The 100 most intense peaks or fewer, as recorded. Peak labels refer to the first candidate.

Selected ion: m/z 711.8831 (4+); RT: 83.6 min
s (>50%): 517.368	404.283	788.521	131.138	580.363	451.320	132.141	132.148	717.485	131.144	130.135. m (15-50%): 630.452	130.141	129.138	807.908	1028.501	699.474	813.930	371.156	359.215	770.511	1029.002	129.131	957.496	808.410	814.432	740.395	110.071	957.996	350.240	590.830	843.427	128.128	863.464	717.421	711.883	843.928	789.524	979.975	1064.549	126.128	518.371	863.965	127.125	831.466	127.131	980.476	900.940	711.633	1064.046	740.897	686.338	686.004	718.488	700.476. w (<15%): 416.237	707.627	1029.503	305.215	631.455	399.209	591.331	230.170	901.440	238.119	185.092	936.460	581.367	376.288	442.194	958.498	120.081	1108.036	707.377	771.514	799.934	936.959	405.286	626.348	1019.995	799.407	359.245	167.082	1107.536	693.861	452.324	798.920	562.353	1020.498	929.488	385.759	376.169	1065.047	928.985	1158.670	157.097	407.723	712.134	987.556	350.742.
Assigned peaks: 451.320 y1 +K(+304.21), 580.363 y2 +E, 404.283 b1 +(+304.21)-V, 517.368 b2 +I, 630.452 b3 +I, 717.485 b4 +S, 788.521 b5 +A, 1158.670 b9, 562.353 y2-H2O, 799.407 y11-H2O++, 1019.995 y16-H2O++, 699.474 b4-H2O, 770.511 b5-H2O, 376.288 a1, 707.377 p-H2O++++, 707.627 p-NH3++++, 711.883 p++++, 157.097 int(GV), 167.082 int(PS-H2O), 185.092 int(PS), 371.156 int(PSAD), 442.194 int(PSADA), 120.081 immonium F, 305.215 tag ion, 126.128 tag reporter, 127.125 tag reporter, 127.131 tag reporter, 128.128 tag reporter, 129.131 tag reporter, 129.138 tag reporter, 130.135 tag reporter, 130.141 tag reporter, 131.138 tag reporter, 131.144 tag reporter, 132.141 tag reporter, 132.148 tag reporter, 405.286 b1 M+1, 452.324 y1 M+1, 518.371 b2 M+1, 581.367 y2 M+1, 631.455 b3 M+1, 700.476 b4-H2O M+1, 712.134 p++++ M+1, 718.488 b4 M+1, 771.514 b5-H2O M+1, 789.524 b5 M+1, 1020.498 y16-H2O++ M+1
Plausible peptides:
  (+304.21)-VIISAPSADAPM(+15.99)FVM(+15.99)GVNQEK(+304.21)	90%
Modified residues: a TMTpro tag on the N-terminus, oxidation on M12, oxidation on M15 and a TMTpro tag on K21 | Elemental formula: C113[13C]14H208N26[15N]4O38S2 | Share of listed intensity explained: 58% | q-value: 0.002 | From protein: glyceraldehyde-3-phosphate dehydrogenase (phosphorylating) (Gm6498, Q8BJ40) | Organism: Mus musculus | Precursor neutral mass: 2843.503 Da

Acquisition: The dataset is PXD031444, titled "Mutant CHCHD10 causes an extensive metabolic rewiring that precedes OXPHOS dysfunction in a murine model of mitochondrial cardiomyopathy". Material from Mus musculus was analysed. Recorded for this sample: material: heart. enzyme=trypsin. Fragment spectra were generated by HCD and measured on Orbitrap Fusion Lumos.